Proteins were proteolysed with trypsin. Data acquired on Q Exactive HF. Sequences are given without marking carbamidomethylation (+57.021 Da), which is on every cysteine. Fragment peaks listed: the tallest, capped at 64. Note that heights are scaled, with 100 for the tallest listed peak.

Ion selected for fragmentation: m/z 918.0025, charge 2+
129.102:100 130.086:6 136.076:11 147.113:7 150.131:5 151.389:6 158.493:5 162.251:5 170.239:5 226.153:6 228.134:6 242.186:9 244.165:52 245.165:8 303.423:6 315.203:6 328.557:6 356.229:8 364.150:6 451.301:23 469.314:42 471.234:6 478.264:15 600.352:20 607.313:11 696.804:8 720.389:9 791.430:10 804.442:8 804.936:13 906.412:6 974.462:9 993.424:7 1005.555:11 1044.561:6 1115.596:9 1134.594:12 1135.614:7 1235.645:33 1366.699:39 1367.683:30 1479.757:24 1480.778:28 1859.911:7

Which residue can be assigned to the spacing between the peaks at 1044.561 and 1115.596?
The spacing of 71.035 matches alanine (A), whose residue mass is 71.037.

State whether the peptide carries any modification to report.
Nope.

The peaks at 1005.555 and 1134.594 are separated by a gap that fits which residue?
The two peaks differ by 129.039; this matches glutamate (E), residue mass 129.043.

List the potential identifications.
1. GGIKLMTETLALEYAPK [near certain, 99%]

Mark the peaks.
129.102: y1-H2O
130.086: y1-NH3
136.076: imm(Y)
147.113: y1
226.153: y2-H2O
228.134: b3
242.186: internal IK
244.165: y2
315.203: y3
356.229: b4
364.150: internal EYA
451.301: b5-H2O
469.314: b5
478.264: y4
600.352: b6
607.313: y5
720.389: y6
791.430: y7
804.442: y14++
1005.555: y9
1044.561: b10
1115.596: b11
1134.594: y10
1235.645: y11
1366.699: y12
1479.757: y13

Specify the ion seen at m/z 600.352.
The peak at m/z 600.352 is the ion b6, which here means the first 6 residues (GGIKLM), charge 1+.

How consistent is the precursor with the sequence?
Error -0.3 ppm vs. calculated m/z 918.0028.